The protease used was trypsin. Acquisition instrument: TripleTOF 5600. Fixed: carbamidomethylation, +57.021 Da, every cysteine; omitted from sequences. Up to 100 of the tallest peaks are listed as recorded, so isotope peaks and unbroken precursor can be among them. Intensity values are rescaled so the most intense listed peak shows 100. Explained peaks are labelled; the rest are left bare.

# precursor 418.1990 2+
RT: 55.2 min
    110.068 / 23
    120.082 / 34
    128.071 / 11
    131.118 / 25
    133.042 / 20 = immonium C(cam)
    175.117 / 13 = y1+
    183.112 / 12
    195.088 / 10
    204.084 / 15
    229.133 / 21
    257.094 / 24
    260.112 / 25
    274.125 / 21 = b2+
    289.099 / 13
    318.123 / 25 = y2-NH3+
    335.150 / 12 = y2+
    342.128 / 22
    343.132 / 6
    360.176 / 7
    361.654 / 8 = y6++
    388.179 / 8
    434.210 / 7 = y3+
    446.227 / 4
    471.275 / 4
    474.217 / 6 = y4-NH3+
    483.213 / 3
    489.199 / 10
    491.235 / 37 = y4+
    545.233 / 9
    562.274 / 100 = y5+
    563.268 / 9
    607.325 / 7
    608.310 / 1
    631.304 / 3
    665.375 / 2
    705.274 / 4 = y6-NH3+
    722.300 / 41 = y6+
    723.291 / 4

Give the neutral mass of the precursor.
It comes to 834.383 Da, via (m/z − 1.00728) × 2.

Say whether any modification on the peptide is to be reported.
Nope.

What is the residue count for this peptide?
The peptide is 7 residues long.

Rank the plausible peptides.
LCAGVCR, 99%

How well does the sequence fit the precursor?
Against the calculated m/z of 418.1993, the error is -0.7 ppm.

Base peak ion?
That's y5+ at m/z 562.274, in other words the last 5 residues (AGVCR), charge 1+.